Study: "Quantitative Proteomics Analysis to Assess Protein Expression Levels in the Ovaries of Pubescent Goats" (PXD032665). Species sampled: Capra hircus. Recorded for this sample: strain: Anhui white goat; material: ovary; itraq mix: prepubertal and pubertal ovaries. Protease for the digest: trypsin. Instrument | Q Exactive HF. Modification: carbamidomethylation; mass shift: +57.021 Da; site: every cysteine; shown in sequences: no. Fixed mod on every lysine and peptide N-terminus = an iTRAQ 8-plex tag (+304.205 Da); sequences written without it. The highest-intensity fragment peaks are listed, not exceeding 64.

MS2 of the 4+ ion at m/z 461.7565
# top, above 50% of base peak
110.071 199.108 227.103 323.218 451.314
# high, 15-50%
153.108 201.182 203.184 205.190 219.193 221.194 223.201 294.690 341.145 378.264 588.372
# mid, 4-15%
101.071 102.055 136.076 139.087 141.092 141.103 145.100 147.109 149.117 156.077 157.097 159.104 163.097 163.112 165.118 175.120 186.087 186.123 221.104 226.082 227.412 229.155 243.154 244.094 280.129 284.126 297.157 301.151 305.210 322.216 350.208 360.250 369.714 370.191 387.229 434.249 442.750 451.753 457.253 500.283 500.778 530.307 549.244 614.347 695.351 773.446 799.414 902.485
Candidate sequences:
#1 PENVTPEGQHK, 95%
Modifications: only the fixed ones
Intensity explained: 32%
Bond coverage: 5 of 10
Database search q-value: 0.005
Protein: Serpin domain-containing protein (LOC102174926, A0A452DZU0)
Species: Capra hircus
Cleavage: one end was not made by the enzyme
Labelled peaks: 101.071 [imm. Q], 102.055 [imm. E], 110.071 [imm. H], 294.690 [y2++], 305.210 [cleaved tag], 350.208 [y3-NH3++], 387.229 [y4++], 442.750 [y5-H2O++], 451.314 [y1+], 451.753 [y5++], 457.253 [p-H2O++++], 500.283 [y6++], 588.372 [y2+], 773.446 [y4+], 902.485 [y5+]